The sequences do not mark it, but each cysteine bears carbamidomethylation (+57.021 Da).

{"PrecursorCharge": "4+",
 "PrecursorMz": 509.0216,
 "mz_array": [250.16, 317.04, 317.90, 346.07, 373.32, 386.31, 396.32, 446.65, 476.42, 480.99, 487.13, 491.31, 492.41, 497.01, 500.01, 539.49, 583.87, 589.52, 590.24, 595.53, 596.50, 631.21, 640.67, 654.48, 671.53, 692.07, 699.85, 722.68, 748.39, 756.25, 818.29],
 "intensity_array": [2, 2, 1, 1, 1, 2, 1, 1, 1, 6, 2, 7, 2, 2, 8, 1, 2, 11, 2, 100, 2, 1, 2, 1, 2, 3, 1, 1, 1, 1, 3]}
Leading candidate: IK[Label:13C(6)15N(2)]PNEHTQAIIEQHGGSR[Label:13C(6)15N(4)] (medium, 80%)
Precursor neutral mass: 2032.057 Da
Fragment assignments:
| m/z | ion |
|---|---|
| 386.31 | y4 |
| 589.52 | y16-H2O+++ |
| 595.53 | y16+++ |
| 692.07 | b12++ |

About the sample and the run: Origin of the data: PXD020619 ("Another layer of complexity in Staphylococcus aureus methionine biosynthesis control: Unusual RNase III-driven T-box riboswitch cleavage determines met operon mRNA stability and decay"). The sample was prepared from Staphylococcus aureus subsp. aureus str. Newman. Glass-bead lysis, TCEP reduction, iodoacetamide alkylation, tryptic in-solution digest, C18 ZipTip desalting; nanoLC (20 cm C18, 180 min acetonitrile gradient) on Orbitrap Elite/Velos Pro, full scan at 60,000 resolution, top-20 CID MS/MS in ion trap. The peptides result from digestion with trypsin. MS2 resolution: low (0.5 m/z tolerance).